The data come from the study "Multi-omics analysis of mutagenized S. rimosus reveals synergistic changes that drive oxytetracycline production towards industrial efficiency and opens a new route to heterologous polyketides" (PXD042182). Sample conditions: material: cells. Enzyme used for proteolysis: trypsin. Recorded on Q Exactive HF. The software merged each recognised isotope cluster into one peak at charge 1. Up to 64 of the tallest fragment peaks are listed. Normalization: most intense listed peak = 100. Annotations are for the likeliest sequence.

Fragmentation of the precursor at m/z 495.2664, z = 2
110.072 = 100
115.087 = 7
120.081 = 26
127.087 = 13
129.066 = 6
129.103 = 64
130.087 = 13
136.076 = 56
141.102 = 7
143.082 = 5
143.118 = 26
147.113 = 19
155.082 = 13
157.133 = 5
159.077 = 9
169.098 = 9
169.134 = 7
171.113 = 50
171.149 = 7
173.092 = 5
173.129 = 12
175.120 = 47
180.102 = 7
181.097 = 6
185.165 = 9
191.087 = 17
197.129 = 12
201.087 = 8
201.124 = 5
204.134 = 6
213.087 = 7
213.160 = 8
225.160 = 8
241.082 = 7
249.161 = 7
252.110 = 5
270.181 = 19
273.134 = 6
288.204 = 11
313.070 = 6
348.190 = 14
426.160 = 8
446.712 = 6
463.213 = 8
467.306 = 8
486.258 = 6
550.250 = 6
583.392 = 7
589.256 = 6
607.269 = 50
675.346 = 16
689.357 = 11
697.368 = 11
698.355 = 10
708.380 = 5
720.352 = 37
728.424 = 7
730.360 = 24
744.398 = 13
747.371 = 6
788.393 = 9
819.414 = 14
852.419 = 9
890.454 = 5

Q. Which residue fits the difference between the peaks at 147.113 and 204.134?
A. The match is glycine (G): gap 57.021, residue mass 57.021.

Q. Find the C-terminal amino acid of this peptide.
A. Lysine, symbol K.

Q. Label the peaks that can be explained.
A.
| m/z | ion |
|---|---|
| 147.113 | y1 |
| 204.134 | y2 |
| 348.190 | y4 |
| 463.213 | y5 |
| 550.250 | y6 |
| 607.269 | y7 |
| 720.352 | y8 |
| 819.414 | y9 |
| 890.454 | y10 |
| 171.113 | b2 |
| 270.181 | b3 |
| 129.103 | y1-H2O |
| 130.087 | y1-NH3 |
| 589.256 | y7-H2O |
| 143.118 | a2 |
| 486.258 | precursor-H2O++ |

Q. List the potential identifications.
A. VAVLGSN(deam)GSGK
Reliability: very strong
Alternatives: nothing close

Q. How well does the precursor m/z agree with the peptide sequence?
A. We calculate m/z 495.2667, so the error is -0.7 ppm.

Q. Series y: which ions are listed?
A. y1, y2, y4, y5, y6, y7, y8, y9 and y10.